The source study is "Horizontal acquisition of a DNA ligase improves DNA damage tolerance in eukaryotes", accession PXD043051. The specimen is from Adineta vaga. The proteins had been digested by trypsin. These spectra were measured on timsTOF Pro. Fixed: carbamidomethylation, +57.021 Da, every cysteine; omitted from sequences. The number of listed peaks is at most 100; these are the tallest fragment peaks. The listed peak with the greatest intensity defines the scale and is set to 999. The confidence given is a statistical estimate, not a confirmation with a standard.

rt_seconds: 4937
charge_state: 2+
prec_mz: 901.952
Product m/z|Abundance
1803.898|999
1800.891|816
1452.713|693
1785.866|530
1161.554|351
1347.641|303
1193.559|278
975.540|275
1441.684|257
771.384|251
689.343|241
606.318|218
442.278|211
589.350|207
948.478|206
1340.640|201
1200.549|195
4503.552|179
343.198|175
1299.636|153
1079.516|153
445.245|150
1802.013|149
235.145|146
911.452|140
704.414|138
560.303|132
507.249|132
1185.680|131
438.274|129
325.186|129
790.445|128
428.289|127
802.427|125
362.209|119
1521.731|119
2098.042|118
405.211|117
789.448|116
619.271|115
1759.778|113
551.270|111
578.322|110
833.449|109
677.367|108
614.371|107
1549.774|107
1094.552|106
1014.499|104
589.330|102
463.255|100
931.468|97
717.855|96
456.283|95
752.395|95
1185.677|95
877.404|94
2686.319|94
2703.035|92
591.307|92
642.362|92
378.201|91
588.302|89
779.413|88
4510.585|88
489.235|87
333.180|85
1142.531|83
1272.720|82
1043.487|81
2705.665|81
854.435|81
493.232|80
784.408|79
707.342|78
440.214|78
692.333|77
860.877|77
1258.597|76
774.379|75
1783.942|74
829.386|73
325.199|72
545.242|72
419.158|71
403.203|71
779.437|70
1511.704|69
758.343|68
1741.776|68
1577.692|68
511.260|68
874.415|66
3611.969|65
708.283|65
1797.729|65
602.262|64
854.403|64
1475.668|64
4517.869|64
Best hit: YVVTFNMDEYVGLPR 99%
Modifications: none
Calculated mass: 1801.8709 Da
Matched intensity: 16%
Backbone bonds with an ion: 8 of 14
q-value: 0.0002
Residues the ladder does not order: Y1-V3, Y10-V11, G12-R15
Peak assignments: y4 = 442.278 | y6 = 704.414 | y7 = 833.449 | y8 = 948.478 | y9 = 1079.516 | y10 = 1193.559 | y11 = 1340.640 | y12 = 1441.684 | b3 = 362.209 | b4 = 463.255 | y8-NH3 = 931.468 | b4-H2O = 445.245 | b6-NH3 = 707.342 | a2 = 235.145